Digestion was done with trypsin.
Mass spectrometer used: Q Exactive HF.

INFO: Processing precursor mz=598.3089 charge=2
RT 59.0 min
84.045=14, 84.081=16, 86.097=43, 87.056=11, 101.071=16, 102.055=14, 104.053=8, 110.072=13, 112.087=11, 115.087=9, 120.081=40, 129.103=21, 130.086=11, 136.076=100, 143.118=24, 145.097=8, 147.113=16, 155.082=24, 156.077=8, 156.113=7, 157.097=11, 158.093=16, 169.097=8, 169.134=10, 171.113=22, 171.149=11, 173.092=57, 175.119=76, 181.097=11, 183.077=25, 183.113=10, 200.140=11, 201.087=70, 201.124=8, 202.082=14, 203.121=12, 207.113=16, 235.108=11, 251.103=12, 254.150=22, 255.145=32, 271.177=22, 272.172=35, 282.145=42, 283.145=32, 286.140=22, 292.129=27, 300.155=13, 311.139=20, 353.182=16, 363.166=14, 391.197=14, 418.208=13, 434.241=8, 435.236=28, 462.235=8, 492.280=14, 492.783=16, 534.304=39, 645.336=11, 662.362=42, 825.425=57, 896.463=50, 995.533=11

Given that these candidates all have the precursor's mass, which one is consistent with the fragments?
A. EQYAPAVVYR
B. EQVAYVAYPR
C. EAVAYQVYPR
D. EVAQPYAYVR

The answer is C. Matched b and y fragment ions: 1 for A, 3 for B, 10 for C and 3 for D.

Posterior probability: 0.99
Peaks accounted for: 84.045 [imm. E-H2O], 101.071 [imm. Q], 102.055 [a1], 112.087 [imm. R-NH3], 136.076 [imm. Y], 143.118 [internal-AV-CO], 158.093 [y1-NH3], 171.113 [internal-AV], 173.092 [a2], 175.119 [y1], 183.077 [b2-H2O], 201.087 [b2], 207.113 [internal-AY-CO], 235.108 [internal-AY], 255.145 [y2-NH3], 272.172 [y2], 282.145 [b3-H2O], 292.129 [internal-YQ], 300.155 [b3], 353.182 [b4-H2O], 363.166 [internal-AYQ], 391.197 [internal-YQV], 418.208 [y3-NH3], 435.236 [y3], 462.235 [internal-VAYQ], 534.304 [y4], 645.336 [y5-NH3], 662.362 [y5], 825.425 [y6], 896.463 [y7], 995.533 [y8]